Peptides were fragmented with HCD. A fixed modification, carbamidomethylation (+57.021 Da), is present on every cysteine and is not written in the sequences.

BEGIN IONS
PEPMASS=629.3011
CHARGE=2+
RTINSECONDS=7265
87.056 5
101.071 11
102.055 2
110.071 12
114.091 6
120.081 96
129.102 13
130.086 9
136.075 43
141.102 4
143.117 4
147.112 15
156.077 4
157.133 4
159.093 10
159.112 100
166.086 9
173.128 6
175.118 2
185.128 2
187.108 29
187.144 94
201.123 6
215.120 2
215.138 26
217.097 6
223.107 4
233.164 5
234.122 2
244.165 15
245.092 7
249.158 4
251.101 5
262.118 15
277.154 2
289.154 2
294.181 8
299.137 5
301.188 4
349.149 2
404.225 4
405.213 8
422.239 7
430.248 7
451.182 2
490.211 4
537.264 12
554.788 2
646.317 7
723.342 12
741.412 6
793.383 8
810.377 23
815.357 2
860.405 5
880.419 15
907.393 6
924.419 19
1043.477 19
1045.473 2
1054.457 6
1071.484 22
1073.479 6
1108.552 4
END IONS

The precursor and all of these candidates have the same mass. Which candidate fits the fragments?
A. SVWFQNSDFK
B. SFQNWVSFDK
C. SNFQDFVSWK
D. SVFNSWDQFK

D.

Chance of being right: 0.99
Assigned peaks: 87.056 Imm-N, 101.071 Imm-Q, 120.081 Imm-F, 129.102 y1-H2O, 130.086 y1-NH3, 147.112 y1, 159.093 Imm-W, 159.112 a2, 187.108 b2, 234.122 internal FN-CO, 262.118 internal FN, 277.154 y2-NH3, 294.181 y2, 349.149 internal FNS, 405.213 y3-NH3, 422.239 y3, 537.264 y4, 723.342 y5, 810.377 y6, 907.393 y7-NH3, 924.419 y7, 1054.457 y8-NH3, 1071.484 y8